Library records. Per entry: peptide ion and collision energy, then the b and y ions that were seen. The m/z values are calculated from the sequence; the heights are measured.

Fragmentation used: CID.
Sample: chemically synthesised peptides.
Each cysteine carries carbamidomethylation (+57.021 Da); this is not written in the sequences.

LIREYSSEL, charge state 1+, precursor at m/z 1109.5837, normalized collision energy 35
"348.177","1" = y_3
"383.277","5" = b_3
"435.209","1" = y_4
"512.319","4" = b_4
"598.272","1" = y_5
"675.382","2" = b_5
"727.314","1" = y_6
"762.414","2" = b_6
"849.446","6" = b_7
"883.416","6" = y_7
"978.489","40" = b_8
"996.500","100" = y_8

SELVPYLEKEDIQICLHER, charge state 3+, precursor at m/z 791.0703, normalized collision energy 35
"304.162","1" = y_2
"330.166","11" = b_3
"357.671","1" = y_5++
"414.213","1" = y_6++
"429.234","5" = b_4
"441.220","1" = y_3
"478.243","1" = y_7++
"526.287","1" = b_5
"530.290","1" = b_9++
"534.785","1" = y_8++
"554.305","1" = y_4
"592.298","1" = y_9++
"594.811","1" = b_10++
"652.324","1" = b_11++
"656.819","1" = y_10++
"689.350","1" = b_6
"708.866","1" = b_12++
"714.335","3" = y_5
"720.867","1" = y_11++
"772.896","2" = b_13++
"802.435","1" = b_7
"827.419","2" = y_6
"829.438","1" = b_14++
"841.930","1" = y_13++
"909.453","1" = b_15++
"923.462","3" = y_14++
"931.477","1" = b_8
"955.478","3" = y_7
"965.995","1" = b_16++
"971.988","100" = y_15++
"1021.522","9" = y_16++
"1034.525","1" = b_17++
"1059.572","1" = b_9
"1068.562","1" = y_8
"1078.064","8" = y_17++
"1099.046","3" = b_18++
"1142.586","1" = y_18++
"1183.589","1" = y_9
"1188.615","1" = b_10
"1303.642","1" = b_11
"1312.631","1" = y_10
"1416.726","1" = b_12
"1440.726","1" = y_11
"1544.784","1" = b_13
"1569.769","1" = y_12
"1657.868","1" = b_14

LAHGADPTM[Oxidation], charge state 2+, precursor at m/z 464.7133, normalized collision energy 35
"166.053","59" = y_1
"185.128","5" = b_2
"190.108","1" = b_4++
"267.101","12" = y_2
"283.140","1" = b_6++
"322.187","4" = b_3
"364.154","100" = y_3
"379.209","4" = b_4
"382.190","12" = b_8++
"408.171","5" = y_8++
"450.246","35" = b_5
"479.181","11" = y_4
"550.218","2" = y_5
"565.273","93" = b_6
"607.239","6" = y_6
"662.326","10" = b_7
"744.298","3" = y_7
"763.373","98" = b_8

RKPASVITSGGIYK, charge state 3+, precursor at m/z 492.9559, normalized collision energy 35
"143.105","1" = b_2++
"147.113","1" = y_1
"155.592","1" = y_2++
"191.632","1" = b_3++
"212.134","1" = y_3++
"227.150","2" = b_4++
"240.644","1" = y_4++
"269.155","1" = y_5++
"270.666","1" = b_5++
"285.203","3" = b_2
"310.176","5" = y_2
"320.200","19" = b_6++
"363.195","26" = y_7++
"376.742","36" = b_7++
"382.256","1" = b_3
"419.737","10" = y_8++
"423.260","1" = y_3
"427.266","12" = b_8++
"453.293","13" = b_4
"469.271","2" = y_9++
"470.782","7" = b_9++
"499.293","1" = b_10++
"512.787","1" = y_10++
"527.804","3" = b_11++
"537.303","24" = y_5
"540.325","5" = b_5
"548.306","1" = y_11++
"584.346","5" = b_12++
"624.335","46" = y_6
"639.394","23" = b_6
"660.880","1" = y_13++
"665.878","5" = b_13++
"725.383","100" = y_7
"752.478","7" = b_7
"838.467","29" = y_8
"853.525","1" = b_8
"937.535","2" = y_9
"940.557","1" = b_9
"1024.567","1" = y_10
"1054.600","1" = b_11
"1095.604","1" = y_11
"1167.684","1" = b_12
"1192.657","1" = y_12

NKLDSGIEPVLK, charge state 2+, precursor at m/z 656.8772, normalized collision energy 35
"243.145","15" = b_2
"260.197","6" = y_2
"308.158","1" = b_6++
"356.229","23" = b_3
"359.265","1" = y_3
"364.701","1" = b_7++
"378.237","1" = y_7++
"429.222","1" = b_8++
"456.318","38" = y_4
"471.256","20" = b_4
"477.748","1" = b_9++
"479.266","1" = y_9++
"527.282","1" = b_10++
"535.808","1" = y_10++
"558.288","7" = b_5
"583.824","1" = b_11++
"585.361","13" = y_5
"599.856","21" = y_11++
"615.310","4" = b_6
"698.445","8" = y_6
"728.394","11" = b_7
"755.466","21" = y_7
"842.498","47" = y_8
"857.436","22" = b_8
"954.489","1" = b_9
"957.525","100" = y_9
"1053.557","13" = b_10
"1070.609","88" = y_10
"1166.642","11" = b_11
"1198.704","1" = y_11

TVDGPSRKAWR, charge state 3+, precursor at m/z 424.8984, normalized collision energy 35
"175.119","1" = y_1
"181.103","1" = y_2++
"201.123","7" = b_2
"216.621","1" = y_3++
"280.669","1" = y_4++
"316.150","3" = b_3
"357.182","1" = b_7++
"358.719","2" = y_5++
"361.198","1" = y_2
"373.172","1" = b_4
"402.235","1" = y_6++
"432.235","1" = y_3
"450.762","2" = y_7++
"456.749","1" = b_9++
"479.272","33" = y_8++
"536.786","100" = y_9++
"549.788","1" = b_10++
"557.257","1" = b_6
"560.330","1" = y_4
"586.320","2" = y_10++
"713.358","1" = b_7
"716.431","1" = y_5
"841.453","1" = b_8
"900.516","1" = y_7
"957.538","1" = y_8